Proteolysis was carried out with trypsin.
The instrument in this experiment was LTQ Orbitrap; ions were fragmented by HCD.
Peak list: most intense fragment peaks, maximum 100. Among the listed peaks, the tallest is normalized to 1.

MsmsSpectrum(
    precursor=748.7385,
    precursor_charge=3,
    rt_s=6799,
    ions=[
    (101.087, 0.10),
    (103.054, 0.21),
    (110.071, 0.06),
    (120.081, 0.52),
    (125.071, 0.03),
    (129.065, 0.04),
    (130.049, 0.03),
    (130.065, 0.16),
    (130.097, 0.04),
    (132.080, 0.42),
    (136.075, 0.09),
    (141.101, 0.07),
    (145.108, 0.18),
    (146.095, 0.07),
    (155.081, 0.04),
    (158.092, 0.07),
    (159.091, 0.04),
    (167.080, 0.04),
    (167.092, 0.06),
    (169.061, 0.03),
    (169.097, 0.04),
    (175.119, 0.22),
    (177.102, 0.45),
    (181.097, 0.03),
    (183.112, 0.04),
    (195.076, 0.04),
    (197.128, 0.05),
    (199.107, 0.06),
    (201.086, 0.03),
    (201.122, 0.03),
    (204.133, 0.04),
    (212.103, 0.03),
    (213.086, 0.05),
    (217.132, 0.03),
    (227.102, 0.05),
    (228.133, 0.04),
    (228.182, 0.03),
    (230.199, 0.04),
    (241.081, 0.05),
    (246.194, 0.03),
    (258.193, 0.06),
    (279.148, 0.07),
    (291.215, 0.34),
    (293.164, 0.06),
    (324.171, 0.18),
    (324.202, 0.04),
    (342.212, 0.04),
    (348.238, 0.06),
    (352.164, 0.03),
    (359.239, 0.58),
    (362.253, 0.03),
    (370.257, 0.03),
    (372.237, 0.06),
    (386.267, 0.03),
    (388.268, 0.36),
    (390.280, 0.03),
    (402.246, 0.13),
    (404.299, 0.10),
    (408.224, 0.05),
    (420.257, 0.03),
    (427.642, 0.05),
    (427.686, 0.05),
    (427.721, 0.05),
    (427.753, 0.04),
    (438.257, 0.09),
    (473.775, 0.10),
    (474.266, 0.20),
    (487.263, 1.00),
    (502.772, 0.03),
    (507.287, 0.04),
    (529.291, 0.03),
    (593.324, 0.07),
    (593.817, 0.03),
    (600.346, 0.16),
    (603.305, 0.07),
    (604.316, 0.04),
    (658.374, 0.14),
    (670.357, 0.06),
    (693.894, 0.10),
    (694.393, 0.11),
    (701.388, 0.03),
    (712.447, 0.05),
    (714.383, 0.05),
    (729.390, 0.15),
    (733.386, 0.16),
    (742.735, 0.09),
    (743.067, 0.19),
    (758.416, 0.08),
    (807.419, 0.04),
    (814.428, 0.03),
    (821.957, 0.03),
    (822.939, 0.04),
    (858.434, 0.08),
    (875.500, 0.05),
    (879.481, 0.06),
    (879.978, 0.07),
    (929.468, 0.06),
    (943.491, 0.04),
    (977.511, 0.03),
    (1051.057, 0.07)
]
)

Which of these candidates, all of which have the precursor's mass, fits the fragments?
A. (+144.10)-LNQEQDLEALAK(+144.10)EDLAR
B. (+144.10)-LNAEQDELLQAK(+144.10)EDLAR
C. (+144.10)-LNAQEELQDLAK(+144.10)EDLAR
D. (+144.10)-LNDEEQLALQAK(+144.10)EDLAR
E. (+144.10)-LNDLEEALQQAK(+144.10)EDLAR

E, sequence (+144.10)-LNDLEEALQQAK(+144.10)EDLAR. Counting the matched b and y ions gives 10 for A, 10 for B, 10 for C, 12 for D and 20 for E.

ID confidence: secure
Peak annotations: 175.119 [y1 +R], 359.239 [y3 +LA], 474.266 [y4 +D], 603.305 [y5 +E], 875.500 [y6 +K(+144.10)], 438.257 [y6^2], 473.775 [y7^2 +A], 658.374 [y10^2 +LQQ], 693.894 [y11^2 +A], 758.416 [y12^2 +E], 822.939 [y13^2 +E], 879.481 [y14^2 +L], 258.193 [b1 +(+144.10)-L], 372.237 [b2 +N], 487.263 [b3 +D], 600.346 [b4 +L], 729.390 [b5 +E], 858.434 [b6 +E], 929.468 [b7 +A], 943.491 [b14^2], 158.092 [y1-17], 342.212 [y3-17], 529.291 [y8-17^2], 593.324 [y9-17^2], 814.428 [y13-17^2], 230.199 [a1], 742.735 [prec-18^3], 743.067 [prec-17^3], 145.108 [tag ion], 694.393 [y11^2+i], 879.978 [y14^2+i]